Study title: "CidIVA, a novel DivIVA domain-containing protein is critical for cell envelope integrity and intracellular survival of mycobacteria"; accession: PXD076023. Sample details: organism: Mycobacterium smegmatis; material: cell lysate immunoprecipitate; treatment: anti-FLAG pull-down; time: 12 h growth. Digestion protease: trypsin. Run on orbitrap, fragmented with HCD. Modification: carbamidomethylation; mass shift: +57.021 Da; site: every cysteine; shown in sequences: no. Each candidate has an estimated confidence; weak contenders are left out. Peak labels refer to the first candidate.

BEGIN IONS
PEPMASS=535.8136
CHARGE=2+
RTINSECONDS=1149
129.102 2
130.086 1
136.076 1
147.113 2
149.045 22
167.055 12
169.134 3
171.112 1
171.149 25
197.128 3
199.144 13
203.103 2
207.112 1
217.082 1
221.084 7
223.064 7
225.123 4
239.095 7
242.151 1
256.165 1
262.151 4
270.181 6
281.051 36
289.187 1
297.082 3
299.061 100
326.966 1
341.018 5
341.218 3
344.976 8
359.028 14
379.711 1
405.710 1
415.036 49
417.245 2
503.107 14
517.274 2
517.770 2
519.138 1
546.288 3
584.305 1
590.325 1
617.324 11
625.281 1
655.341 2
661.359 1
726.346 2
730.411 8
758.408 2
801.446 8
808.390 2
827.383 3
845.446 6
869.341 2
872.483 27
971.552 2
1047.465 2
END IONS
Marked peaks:
| m/z | ion |
|---|---|
| 147.113 | y1 +K |
| 289.187 | y3 +AA |
| 417.245 | y4 +Q |
| 546.288 | y5 +E |
| 617.324 | y6 +A |
| 730.411 | y7 +I |
| 801.446 | y8 +A |
| 872.483 | y9 +A |
| 971.552 | y10 +V |
| 199.144 | b2 +VV |
| 270.181 | b3 +A |
| 341.218 | b4 +A |
| 129.102 | y1-H2O |
| 130.086 | y1-NH3 |
| 171.149 | a2 |
| 242.151 | internal VAA |
| 256.165 | internal AAI |
Potential peptides:
#1 VVAAIAEQAAK [99%]
Formula: C47H83N13O15
Calculated monoisotopic mass: 1069.6132 Da
Error: -0.5 ppm
Cleavages seen: 9 of 10
Precursor neutral mass: 1069.613 Da